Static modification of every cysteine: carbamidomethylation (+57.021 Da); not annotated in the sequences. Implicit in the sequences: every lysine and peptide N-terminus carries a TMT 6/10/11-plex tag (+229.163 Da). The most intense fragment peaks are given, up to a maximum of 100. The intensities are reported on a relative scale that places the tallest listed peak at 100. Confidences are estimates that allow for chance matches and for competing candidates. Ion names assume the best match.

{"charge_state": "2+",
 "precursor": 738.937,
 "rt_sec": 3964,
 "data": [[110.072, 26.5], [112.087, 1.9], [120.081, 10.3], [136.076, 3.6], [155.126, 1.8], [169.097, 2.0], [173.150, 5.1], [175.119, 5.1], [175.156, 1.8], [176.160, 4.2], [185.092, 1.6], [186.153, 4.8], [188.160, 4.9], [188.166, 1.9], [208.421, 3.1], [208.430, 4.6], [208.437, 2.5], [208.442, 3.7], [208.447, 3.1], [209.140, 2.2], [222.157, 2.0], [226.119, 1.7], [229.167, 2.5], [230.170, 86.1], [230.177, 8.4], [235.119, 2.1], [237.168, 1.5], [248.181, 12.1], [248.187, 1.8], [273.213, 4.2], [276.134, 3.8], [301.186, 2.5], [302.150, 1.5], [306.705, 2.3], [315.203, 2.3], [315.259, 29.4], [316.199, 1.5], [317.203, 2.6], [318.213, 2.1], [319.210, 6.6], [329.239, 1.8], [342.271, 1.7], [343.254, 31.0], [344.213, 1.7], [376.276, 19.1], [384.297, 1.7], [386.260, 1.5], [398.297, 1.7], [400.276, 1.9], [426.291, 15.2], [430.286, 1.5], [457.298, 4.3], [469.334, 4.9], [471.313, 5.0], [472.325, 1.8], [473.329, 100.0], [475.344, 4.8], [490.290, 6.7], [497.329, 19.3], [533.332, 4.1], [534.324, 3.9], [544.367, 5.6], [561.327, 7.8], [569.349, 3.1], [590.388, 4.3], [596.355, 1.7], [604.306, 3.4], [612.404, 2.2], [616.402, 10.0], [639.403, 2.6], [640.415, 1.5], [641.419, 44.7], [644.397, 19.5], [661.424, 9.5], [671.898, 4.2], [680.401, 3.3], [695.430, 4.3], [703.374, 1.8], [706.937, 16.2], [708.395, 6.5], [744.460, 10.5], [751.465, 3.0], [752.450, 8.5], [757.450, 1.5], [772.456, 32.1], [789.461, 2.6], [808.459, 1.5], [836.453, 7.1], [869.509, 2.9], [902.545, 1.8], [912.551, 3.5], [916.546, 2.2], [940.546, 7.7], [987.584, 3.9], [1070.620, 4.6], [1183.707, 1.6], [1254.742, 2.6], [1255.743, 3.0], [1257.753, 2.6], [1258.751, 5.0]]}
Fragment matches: 376.276: y1 | 473.329: y2 | 544.367: y3 | 641.419: y4 | 916.546: y6 | 987.584: y7 | 343.254: b1 | 490.290: b2 | 561.327: b3 | 708.395: b4 | 836.453: b5 | 752.450: y5-NH3 | 1070.620: y8-CH4SO | 426.291: b2-CH4SO | 497.329: b3-CH4SO | 644.397: b4-CH4SO | 772.456: b5-CH4SO | 869.509: b6-CH4SO | 940.546: b7-CH4SO | 315.259: a1 | 533.332: a3 | 680.401: a4 | 808.459: a5 | 706.937: parent-CH4SO²⁺ | 120.081: imm(F) | 230.170: tag ion
Suggested sequence: LM[Oxidation]AFQPAPK
Assignment confidence: high
Molecular formula: C63[13C]8H115N13[15N]2O16S
Cleavages seen: 8 of 8

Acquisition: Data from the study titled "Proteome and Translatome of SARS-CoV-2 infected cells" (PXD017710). Organism: Homo sapiens. Recorded for this sample: run type: fraction series; material: cells; fraction: 8. Digest: trypsin. How were the spectra acquired? On Q Exactive HF, using HCD.